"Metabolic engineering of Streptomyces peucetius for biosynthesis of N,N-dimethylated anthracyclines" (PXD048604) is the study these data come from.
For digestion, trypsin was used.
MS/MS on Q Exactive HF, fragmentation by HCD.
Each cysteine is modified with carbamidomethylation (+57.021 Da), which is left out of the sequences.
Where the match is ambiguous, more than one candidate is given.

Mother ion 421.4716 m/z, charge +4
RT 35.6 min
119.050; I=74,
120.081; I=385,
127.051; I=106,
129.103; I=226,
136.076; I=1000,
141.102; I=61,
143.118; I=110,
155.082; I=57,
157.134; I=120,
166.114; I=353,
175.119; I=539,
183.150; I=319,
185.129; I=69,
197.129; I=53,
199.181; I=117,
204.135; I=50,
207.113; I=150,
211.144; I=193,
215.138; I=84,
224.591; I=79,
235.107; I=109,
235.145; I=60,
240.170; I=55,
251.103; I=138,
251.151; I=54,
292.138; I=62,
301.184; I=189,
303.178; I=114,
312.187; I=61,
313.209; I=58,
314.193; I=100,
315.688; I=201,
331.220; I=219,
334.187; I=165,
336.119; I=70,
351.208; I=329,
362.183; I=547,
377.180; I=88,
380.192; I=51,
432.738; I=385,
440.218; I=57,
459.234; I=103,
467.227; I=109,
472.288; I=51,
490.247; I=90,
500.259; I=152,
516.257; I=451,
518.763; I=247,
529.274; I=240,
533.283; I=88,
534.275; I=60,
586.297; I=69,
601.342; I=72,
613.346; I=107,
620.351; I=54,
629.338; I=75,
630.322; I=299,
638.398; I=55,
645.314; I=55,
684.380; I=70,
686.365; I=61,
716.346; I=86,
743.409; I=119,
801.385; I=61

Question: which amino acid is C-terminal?
Arginine, i.e. R.

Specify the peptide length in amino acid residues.
15 amino acid residues.

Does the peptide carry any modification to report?
No, none to report.

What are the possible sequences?
  ELHPGIGDYALADRR - 99%

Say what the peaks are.
175.119 is y1, 331.220 is y2, 166.114 is y2²⁺, 315.688 is y5²⁺, 351.208 is y6²⁺, 432.738 is y7²⁺, 490.247 is y8²⁺, 518.763 is y9²⁺, 380.192 is b3, 313.209 is y2-H2O, 314.193 is y2-NH3, 500.259 is y4-NH3, 613.346 is y5-NH3, 684.380 is y6-NH3, 362.183 is b3-H2O, 459.234 is b4-H2O, 516.257 is b5-H2O, 629.338 is b6-H2O, 686.365 is b7-H2O, 801.385 is b8-H2O, 215.138 is a2, 155.082 is int. PG, 157.134 is int. AL-CO, 185.129 is int. AL, 207.113 is int. YA-CO, 235.107 is int. YA, 251.151 is int. LH, 336.119 is int. GDY, 136.076 is imm(Y)

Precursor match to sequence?
The expected m/z is 421.4707, making the error +2.2 ppm.

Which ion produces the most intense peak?
m/z 136.076, ion imm(Y), the immonium ion of tyrosine.